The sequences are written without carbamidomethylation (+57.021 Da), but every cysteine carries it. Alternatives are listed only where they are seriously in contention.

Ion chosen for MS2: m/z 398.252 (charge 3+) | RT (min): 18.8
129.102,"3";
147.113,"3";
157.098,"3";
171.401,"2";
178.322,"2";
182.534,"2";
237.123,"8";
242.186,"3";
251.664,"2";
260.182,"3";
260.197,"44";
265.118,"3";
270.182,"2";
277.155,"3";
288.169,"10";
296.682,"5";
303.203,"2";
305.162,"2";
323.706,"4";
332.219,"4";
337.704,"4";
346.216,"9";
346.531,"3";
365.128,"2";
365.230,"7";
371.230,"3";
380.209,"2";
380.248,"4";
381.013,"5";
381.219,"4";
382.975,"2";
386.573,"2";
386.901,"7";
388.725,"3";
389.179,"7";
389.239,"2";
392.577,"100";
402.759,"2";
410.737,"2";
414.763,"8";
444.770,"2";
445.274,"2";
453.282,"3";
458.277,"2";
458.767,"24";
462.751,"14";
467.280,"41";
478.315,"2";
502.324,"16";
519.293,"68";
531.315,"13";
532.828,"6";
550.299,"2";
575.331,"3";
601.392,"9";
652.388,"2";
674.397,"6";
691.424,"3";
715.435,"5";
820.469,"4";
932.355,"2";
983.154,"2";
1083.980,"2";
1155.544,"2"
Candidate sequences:
1. KVHINVIEIK, almost certain
Mods: none; Formula: C55H97N15O14; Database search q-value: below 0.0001; Protein: Small ribosomal subunit protein uS3 (rpsC, P66552); Protein positions: 97-106; Measured neutral mass: 1191.734 Da; Stretches of unproven order: V2-H3
Interpreted peaks: 392.577 (precursor-NH3^3) | 260.197 (y2) | 467.280 (b8^2) | 458.767 (b8-NH3^2) | 502.324 (y4) | 288.169 (b5-NH3^2) | 601.392 (y5) | 346.216 (b6^2) | 414.763 (y7^2) | 365.230 (b3) | 532.828 (y9^2) | 674.397 (b6-NH3) | 715.435 (y6) | 296.682 (b5^2) | 337.704 (b6-NH3^2) | 575.331 (b5-NH3) | 242.186 (y2-H2O) | 691.424 (b6) | 371.230 (y3-H2O) | 129.102 (y1-H2O) | 147.113 (y1) | 458.277 (b8-H2O^2) | 478.315 (b4) | 402.759 (b7^2) | 389.239 (y3) | 251.664 (y4^2)

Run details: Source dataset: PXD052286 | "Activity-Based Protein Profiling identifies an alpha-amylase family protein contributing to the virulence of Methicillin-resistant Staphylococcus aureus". Sample species: Staphylococcus aureus. Live cells labelled with biotinylated probes (2 µM) or DMSO, lysed in RIPA, streptavidin enrichment, on-bead trypsin digestion, C18 cleanup; nanoLC C18 60 min gradient, Orbitrap Exploris 480 DDA Top20; Proteome Discoverer 2.5. The sample: strain: USA300 JE2; material: cells; medium: tryptic soy agar with 100 mM MgCl2; time: 24 h growth; extract: streptavidin enrichment of probe-labelled proteins. For digestion, trypsin was used. The data were collected using CID fragmentation.